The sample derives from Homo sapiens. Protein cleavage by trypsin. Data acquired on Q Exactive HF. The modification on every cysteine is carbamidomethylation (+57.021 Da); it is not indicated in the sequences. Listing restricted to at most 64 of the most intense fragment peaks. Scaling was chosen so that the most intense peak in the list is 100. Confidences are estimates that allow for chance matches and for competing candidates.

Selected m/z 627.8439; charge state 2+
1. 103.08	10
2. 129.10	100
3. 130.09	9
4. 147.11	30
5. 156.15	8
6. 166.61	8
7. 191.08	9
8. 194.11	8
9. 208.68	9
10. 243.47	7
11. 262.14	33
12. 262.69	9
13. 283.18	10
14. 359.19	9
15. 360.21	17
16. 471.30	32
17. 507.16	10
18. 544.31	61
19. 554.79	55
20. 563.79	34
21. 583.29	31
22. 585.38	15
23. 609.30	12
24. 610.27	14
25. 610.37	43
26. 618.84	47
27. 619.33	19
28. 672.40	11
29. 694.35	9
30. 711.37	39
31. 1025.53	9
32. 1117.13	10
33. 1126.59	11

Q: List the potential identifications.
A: KTESHKPGKN(+0.98)K [confident]

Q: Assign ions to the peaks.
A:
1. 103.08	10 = ?
2. 129.10	100 = y1-H2O+
3. 130.09	9 = y1-NH3+
4. 147.11	30 = y1+
5. 156.15	8 = ?
6. 166.61	8 = ?
7. 191.08	9 = ?
8. 194.11	8 = ?
9. 208.68	9 = ?
10. 243.47	7 = ?
11. 262.14	33 = y2+
12. 262.69	9 = ?
13. 283.18	10 = int(KPG)
14. 359.19	9 = b3+
15. 360.21	17 = ?
16. 471.30	32 = ?
17. 507.16	10 = ?
18. 544.31	61 = y5+
19. 554.79	55 = b10++
20. 563.79	34 = y10++
21. 583.29	31 = b5+
22. 585.38	15 = ?
23. 609.30	12 = ?
24. 610.27	14 = ?
25. 610.37	43 = ?
26. 618.84	47 = precursor-H2O++
27. 619.33	19 = precursor-NH3++
28. 672.40	11 = y6+
29. 694.35	9 = b6-NH3+
30. 711.37	39 = b6+
31. 1025.53	9 = y9+
32. 1117.13	10 = ?
33. 1126.59	11 = y10+

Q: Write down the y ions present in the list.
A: y1, y2, y5, y6, y9 and y10.

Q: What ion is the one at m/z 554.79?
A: The m/z 554.79 peak is b10++, meaning the first 10 residues (KTESHKPGKN), charge 2+.

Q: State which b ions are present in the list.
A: b3, b5, b6 and b10.